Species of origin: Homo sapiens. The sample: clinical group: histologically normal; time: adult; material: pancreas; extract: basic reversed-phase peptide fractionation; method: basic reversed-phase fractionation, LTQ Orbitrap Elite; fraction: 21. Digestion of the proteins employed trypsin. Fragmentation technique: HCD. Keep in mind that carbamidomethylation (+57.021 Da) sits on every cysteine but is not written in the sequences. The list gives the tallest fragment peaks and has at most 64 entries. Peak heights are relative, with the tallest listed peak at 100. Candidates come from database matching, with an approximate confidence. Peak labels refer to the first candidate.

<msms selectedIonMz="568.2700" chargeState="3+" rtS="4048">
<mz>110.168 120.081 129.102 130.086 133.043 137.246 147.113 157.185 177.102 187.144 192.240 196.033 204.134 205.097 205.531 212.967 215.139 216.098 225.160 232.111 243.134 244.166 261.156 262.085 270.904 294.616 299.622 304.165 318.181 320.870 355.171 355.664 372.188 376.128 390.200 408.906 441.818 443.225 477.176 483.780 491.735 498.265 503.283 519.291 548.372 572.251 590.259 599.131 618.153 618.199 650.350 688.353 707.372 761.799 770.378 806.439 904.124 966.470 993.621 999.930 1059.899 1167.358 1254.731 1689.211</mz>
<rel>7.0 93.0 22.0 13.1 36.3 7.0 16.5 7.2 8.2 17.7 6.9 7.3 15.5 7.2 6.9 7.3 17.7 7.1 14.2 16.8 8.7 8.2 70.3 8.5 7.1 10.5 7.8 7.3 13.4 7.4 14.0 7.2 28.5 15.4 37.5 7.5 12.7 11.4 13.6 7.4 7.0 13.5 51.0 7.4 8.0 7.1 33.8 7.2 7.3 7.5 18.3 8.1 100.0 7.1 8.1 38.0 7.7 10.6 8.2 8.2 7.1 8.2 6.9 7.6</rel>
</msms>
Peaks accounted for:
| m/z | ion |
|---|---|
| 147.113 | y1 |
| 204.134 | y2 |
| 261.156 | y3 |
| 390.200 | y4 |
| 503.283 | y5 |
| 650.350 | y6 |
| 707.372 | y7 |
| 806.439 | y8 |
| 966.470 | y9 |
| 215.139 | b2 |
| 443.225 | b4 |
| 590.259 | b5 |
| 129.102 | y1-H2O |
| 130.086 | y1-NH3 |
| 372.188 | y4-H2O |
| 572.251 | b5-H2O |
| 187.144 | a2 |
| 177.102 | GF-CO internal |
| 205.097 | GF internal |
| 216.098 | TN internal |
| 243.134 | LE internal |
| 262.085 | NM(ox) internal |
| 304.165 | VGF internal |
| 318.181 | GFL internal |
| 376.128 | NNM(ox) internal |
| 477.176 | TNNM(ox) internal |
| 120.081 | imm F |
| 133.043 | imm C(cam) |
Likeliest peptide: ITNNM(ox)FCVGFLEGGK
Confidence: probable
Modified residues: oxidation on M5 | Elemental formula: C74H115N19O23S2 | Mass error: +1.6 ppm | Cleavages seen: 12 of 14 | Precursor neutral mass: 1701.788 Da | Residues whose order the peaks leave open: I1-T2